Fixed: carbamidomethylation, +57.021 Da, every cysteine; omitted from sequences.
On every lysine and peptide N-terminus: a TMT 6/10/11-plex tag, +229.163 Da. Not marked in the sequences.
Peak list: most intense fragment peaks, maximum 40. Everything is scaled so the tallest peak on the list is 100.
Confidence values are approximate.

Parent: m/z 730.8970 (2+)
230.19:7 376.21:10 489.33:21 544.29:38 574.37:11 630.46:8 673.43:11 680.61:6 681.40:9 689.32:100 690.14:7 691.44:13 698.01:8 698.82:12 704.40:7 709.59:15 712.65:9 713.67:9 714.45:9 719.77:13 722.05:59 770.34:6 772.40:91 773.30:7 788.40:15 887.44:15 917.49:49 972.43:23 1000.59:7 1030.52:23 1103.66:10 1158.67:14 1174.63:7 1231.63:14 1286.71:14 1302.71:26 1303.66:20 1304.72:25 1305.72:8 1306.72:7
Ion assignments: y4 at 544.29, b4 at 574.37, y5 at 673.43, b5 at 689.32, b5 M+1 at 690.14, p-H2O++ at 722.05, b6-H2O at 770.34, y6 at 772.40, y6 M+1 at 773.30, b6 at 788.40, y7 at 887.44, b7 at 917.49, y8 at 1000.59, b8 at 1030.52, b9 at 1158.67, y10 at 1174.63, b10 at 1286.71
Match: GSSIDVELQQR (99%)
Mods: only the fixed ones; Monoisotopic mass: 1459.7834 Da; Mass error: -2.7 ppm; Explained intensity: 62%; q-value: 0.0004; Measured neutral mass: 1459.779 Da; Termini: one end was not made by the enzyme

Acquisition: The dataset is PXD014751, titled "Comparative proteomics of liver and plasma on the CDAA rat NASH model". Sample: Rattus norvegicus. Recorded for this sample: strain: Han Wistar (RjHan:WI); time: 12 weeks on diet; diet: CDAA and CSAA animals mixed in one TMT plex. Cleaved with trypsin. Measured on Orbitrap Fusion Lumos (CID). Expect fragment mass errors of up to 0.5 m/z.